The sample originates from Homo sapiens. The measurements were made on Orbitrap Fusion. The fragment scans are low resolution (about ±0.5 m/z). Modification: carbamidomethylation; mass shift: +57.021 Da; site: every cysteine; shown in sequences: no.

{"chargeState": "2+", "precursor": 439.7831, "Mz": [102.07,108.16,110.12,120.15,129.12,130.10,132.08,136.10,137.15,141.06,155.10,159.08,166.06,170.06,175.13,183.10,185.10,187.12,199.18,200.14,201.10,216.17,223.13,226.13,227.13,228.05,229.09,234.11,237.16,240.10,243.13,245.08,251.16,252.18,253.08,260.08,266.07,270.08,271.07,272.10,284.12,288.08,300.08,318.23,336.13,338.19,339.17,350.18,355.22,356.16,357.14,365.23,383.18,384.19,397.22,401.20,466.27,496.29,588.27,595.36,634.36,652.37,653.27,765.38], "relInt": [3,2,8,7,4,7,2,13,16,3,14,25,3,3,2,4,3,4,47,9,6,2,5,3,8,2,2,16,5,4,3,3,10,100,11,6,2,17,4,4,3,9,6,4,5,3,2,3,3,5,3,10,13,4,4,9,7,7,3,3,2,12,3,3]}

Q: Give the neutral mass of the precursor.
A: It comes to 877.552 Da, via (m/z − 1.00728) × 2.

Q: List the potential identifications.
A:
- LLWTIPK[+8.0142]	confident

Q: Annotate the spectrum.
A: 155.10 = y1; 252.18 = y2; 365.23 = y3; 466.27 = y4; 652.37 = y5; 765.38 = y6; 383.18 = y6++; 227.13 = b2; 137.15 = y1-H2O; 234.11 = y2-H2O; 634.36 = y5-H2O; 496.29 = b4-H2O; 199.18 = a2; 159.08 = imm(W); 653.27 = y5 iso1

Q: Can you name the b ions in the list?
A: b2.